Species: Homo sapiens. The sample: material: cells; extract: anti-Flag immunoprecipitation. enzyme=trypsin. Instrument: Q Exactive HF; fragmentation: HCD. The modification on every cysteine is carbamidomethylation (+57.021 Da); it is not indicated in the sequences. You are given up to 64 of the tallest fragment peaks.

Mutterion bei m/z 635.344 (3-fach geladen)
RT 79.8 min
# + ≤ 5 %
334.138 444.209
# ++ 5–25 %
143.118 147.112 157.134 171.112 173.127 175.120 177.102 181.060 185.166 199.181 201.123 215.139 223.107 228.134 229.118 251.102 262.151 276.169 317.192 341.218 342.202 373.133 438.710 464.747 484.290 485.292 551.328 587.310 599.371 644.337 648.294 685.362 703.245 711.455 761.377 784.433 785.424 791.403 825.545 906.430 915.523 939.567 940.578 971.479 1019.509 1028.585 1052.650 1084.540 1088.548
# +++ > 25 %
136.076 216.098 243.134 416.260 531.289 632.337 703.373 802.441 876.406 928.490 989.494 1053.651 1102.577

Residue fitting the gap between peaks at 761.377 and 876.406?
They sit 115.029 apart, and that matches aspartate (D) (residue mass 115.027).

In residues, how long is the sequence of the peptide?
Length: 17 residues.

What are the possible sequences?
FKDEQIDILVATDVAAR
Estimated confidence: 99%
Lower-ranked matches: -

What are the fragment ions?
* 703.373 = y7
* 802.441 = y8
* 632.337 = y6
* 989.494 = b8
* 876.406 = b7
* 416.260 = y4
* 531.289 = y5
* 1102.577 = b9
* 175.120 = y1
* 784.433 = y8-18
* 915.523 = y9
* 685.362 = y7-18
* 317.192 = y3
* 342.202 = internal IDI
* 143.118 = internal VA-28
* 761.377 = b6
* 201.123 = internal ID-28
* 438.710 = b7(2+)
* 648.294 = b5
* 229.118 = internal ID
* 171.112 = internal VA
* 785.424 = y8-17
* 971.479 = b8-18
* 276.169 = b2
* 373.133 = internal DEQ

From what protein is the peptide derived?
Probable ATP-dependent RNA helicase DDX27 (DDX27, Q96GQ7), residues 478 to 494.